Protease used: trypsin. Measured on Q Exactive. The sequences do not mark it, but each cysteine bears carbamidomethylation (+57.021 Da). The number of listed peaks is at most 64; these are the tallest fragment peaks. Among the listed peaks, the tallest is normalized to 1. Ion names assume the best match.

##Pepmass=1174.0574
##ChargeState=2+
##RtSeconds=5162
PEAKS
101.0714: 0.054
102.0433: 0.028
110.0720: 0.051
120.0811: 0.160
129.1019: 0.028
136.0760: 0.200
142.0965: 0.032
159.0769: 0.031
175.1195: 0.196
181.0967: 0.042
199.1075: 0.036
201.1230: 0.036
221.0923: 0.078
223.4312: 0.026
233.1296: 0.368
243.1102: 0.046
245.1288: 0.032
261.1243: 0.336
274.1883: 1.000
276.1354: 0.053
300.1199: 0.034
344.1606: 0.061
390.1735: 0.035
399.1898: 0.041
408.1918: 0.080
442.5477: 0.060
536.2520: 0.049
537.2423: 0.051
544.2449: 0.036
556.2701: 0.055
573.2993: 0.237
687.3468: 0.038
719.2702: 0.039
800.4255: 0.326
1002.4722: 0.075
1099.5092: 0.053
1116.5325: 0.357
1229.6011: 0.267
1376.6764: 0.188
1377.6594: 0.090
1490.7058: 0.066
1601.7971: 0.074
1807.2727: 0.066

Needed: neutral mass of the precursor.
The expression (m/z − 1.00728) × 2 evaluates to 2346.100 Da.

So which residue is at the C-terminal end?
R, arginine.

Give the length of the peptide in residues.
Length: 20 residues.

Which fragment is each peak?
y1+: 175.12
y2+: 274.19
y5+: 573.30
y6+: 687.35
y7+: 800.43
y9+: 1002.47
y10+: 1116.53
y11+: 1229.60
y12+: 1376.68
y13+: 1490.71
b2+: 221.09
y5-NH3+: 556.27
y10-NH3+: 1099.51
internal-GT: 159.08
internal-TP-H2O: 181.10
internal-TP: 199.11
internal-PY-CO: 233.13
internal-QN: 243.11
internal-PY: 261.12
internal-FQ: 276.14
internal-PSD: 300.12
internal-PSDV: 399.19
internal-PYF: 408.19
internal-PYFQ: 536.25
internal-FQNF: 537.24
imm. Q: 101.07
imm. F: 120.08
imm. Y: 136.08

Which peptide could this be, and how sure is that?
YGTPYFQNFINSDLNPSDVR (0.99)

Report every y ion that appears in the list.
y1, y2, y5, y6, y7, y9, y10, y11, y12 and y13.